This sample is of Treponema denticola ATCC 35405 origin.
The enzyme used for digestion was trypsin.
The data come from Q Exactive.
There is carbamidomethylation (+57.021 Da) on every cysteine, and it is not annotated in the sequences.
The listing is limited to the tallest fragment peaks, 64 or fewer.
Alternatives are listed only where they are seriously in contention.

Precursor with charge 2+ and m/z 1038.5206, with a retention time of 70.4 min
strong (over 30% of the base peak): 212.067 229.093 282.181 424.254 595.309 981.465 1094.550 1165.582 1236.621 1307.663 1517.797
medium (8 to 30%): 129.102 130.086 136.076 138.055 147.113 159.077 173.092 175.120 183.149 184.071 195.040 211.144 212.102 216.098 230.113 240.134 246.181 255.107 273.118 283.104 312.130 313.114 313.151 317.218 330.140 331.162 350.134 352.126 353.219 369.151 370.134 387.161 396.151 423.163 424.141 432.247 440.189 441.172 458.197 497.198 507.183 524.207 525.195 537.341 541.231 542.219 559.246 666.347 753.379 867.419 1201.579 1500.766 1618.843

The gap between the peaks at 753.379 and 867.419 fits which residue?
The spacing of 114.040 matches asparagine (N), whose residue mass is 114.043.

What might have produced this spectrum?
NNTGATPLAAALNNSAYDAVK
Match probability: 0.99
Competing matches: none in contention

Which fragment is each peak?
147.113 y1, 246.181 y2, 317.218 y3, 432.247 y4, 595.309 y5, 666.347 y6, 753.379 y7, 867.419 y8, 981.465 y9, 1094.550 y10, 1165.582 y11, 1236.621 y12, 1307.663 y13, 1517.797 y15, 1618.843 y16, 229.093 b2, 330.140 b3, 387.161 b4, 458.197 b5, 559.246 b6, 129.102 y1-H2O, 130.086 y1-NH3, 1500.766 y15-NH3, 212.067 b2-NH3, 312.130 b3-H2O, 313.114 b3-NH3, 369.151 b4-H2O, 370.134 b4-NH3, 440.189 b5-H2O, 441.172 b5-NH3, 541.231 b6-H2O, 542.219 b6-NH3, 159.077 int. TG, 173.092 int. AT, 183.149 int. PL-CO, 211.144 int. PL, 212.102 int. TGA-H2O, 216.098 int. NT, 230.113 int. TGA, 255.107 int. NTG-H2O, 273.118 int. NTG, 282.181 int. PLA, 331.162 int. TGAT, 350.134 int. AYD, 353.219 int. PLAA, 424.254 int. PLAAA, 537.341 int. PLAAAL, 136.076 imm Y

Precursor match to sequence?
Theory gives m/z 1038.5214; the error is then -0.8 ppm.